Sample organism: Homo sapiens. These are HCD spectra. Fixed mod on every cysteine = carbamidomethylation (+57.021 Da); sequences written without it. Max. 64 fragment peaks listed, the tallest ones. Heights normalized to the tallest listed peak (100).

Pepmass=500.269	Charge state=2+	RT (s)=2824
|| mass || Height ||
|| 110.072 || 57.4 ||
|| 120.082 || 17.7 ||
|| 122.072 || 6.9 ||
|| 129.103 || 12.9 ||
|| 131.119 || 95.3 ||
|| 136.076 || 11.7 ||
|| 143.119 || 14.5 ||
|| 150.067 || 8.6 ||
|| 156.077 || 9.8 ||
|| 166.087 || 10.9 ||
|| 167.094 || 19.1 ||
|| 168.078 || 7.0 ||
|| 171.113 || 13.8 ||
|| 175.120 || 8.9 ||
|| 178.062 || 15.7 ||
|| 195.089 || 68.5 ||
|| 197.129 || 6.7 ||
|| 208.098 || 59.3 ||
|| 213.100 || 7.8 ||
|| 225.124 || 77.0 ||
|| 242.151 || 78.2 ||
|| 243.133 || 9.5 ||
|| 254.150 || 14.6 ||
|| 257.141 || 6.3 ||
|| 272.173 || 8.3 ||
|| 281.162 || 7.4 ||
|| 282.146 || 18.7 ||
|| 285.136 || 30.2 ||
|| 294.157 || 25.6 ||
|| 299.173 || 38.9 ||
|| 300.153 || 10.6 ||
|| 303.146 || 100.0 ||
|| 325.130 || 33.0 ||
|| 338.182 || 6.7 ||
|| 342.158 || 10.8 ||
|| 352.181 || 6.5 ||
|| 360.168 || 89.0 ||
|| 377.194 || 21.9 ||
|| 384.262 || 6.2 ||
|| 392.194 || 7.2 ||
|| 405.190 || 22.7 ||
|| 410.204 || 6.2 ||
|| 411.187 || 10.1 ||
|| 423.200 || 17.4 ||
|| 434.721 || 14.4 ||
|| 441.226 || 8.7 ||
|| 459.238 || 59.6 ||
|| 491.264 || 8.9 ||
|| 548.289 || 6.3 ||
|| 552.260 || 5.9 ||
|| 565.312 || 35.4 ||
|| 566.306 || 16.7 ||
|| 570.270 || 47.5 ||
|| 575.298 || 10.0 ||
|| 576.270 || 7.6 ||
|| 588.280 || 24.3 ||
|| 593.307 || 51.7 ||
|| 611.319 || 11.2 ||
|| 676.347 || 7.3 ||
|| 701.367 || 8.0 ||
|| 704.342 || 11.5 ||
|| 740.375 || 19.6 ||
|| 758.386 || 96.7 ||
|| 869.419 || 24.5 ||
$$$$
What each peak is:
ion	m/z
y1	166.087
y2	303.146
y3	360.168
y4	459.238
y5	588.280
y6	701.367
y7	758.386
b2	242.151
b3	299.173
y2-H2O	285.136
y3-H2O	342.158
y4-H2O	441.226
y5-H2O	570.270
y7-H2O	740.375
y8-NH3	869.419
y8-H2O++	434.721
b2-NH3	225.124
b3-H2O	281.162
b3-NH3	282.146
prec-H2O++	491.264
internal GI-CO	143.119
internal GH-CO	167.094
internal GI	171.113
internal GH	195.089
internal IE	243.133
internal VGH	294.157
internal EVGH	423.200
imm H	110.072
imm F	120.082
ID: LQGIEVGHF
Reliability: 99%
Next best: none
Molecular formula: C46H70N12O13
Calculated mass: 998.5185 Da
Protein's organism: Homo sapiens
Stretches of unproven order: L1-Q2